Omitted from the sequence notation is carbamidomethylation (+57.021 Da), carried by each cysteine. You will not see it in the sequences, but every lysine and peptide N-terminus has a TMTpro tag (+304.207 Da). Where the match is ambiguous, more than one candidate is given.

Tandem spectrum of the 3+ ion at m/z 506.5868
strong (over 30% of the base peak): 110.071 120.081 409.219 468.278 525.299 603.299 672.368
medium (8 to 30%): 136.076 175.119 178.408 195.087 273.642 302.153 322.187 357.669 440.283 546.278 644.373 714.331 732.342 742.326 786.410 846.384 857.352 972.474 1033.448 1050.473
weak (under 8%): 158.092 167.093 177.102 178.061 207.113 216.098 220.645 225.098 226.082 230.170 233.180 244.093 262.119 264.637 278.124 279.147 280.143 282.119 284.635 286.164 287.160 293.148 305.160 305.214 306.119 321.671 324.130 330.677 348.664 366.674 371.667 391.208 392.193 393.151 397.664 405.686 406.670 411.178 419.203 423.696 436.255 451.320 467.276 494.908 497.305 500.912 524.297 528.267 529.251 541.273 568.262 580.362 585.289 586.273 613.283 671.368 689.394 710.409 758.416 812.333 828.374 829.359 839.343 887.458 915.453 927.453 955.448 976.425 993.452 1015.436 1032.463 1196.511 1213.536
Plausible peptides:
#1 YGFNEGHSFR, confident
Modified residues: only the fixed ones
Elemental formula: C63[13C]7H97N17[15N]2O19
Calculated monoisotopic mass: 1516.7384 Da
Precursor error: +0.1 ppm
Matched intensity: 84%
Cleavages seen: 9 of 9
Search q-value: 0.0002
Neutral mass: 1516.739 Da
Residues the ladder does not order: none
Matched peaks:
* 110.07 = imm H
* 120.08 = imm F
* 136.08 = imm Y
* 158.09 = y1-NH3+
* 167.09 = int. GH-CO
* 175.12 = y1+
* 195.09 = int. GH
* 216.10 = int. NE-CO
* 225.10 = int. HS
* 226.08 = int. NE-H2O
* 244.09 = int. NE
* 262.12 = int. FN
* 264.64 = y4-H2O++
* 273.64 = y4++
* 282.12 = int. GHS
* 293.15 = y5-H2O++
* 302.15 = y5++
* 305.16 = y2-NH3+
* 305.21 = whole tag
* 306.12 = int. EGH-H2O
* 322.19 = y2+
* 324.13 = int. EGH
* 357.67 = y6-H2O++
* 366.67 = y6++
* 391.21 = y3-H2O+
* 392.19 = y3-NH3+
* 409.22 = y3+
* 423.70 = y7++
* 440.28 = a1+
* 468.28 = b1+
* 497.31 = a2+
* 500.91 = parent-NH3+++
* 525.30 = b2+
* 528.27 = y4-H2O+
* 529.25 = y4-NH3+
* 546.28 = y4+
* 585.29 = y5-H2O+
* 586.27 = y5-NH3+
* 603.30 = y5+
* 644.37 = a3+
* 672.37 = b3+
* 714.33 = y6-H2O+
* 732.34 = y6+
* 758.42 = a4+
* 786.41 = b4+
* 828.37 = y7-H2O+
* 829.36 = y7-NH3+
* 846.38 = y7+
* 887.46 = a5+
* 915.45 = b5+
* 955.45 = b6-NH3+
* 972.47 = b6+
* 976.43 = y8-NH3+
* 993.45 = y8+
* 1032.46 = y9-H2O+
* 1033.45 = y9-NH3+
* 1050.47 = y9+

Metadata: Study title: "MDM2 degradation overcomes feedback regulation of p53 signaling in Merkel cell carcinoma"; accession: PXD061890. In terms of species, the sample is from Homo sapiens. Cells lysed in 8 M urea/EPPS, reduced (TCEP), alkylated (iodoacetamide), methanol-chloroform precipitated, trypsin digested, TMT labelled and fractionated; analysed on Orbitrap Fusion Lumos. Enzymatic digestion was performed using trypsin. MS2 spectra: HCD, acquired on Orbitrap Fusion Lumos.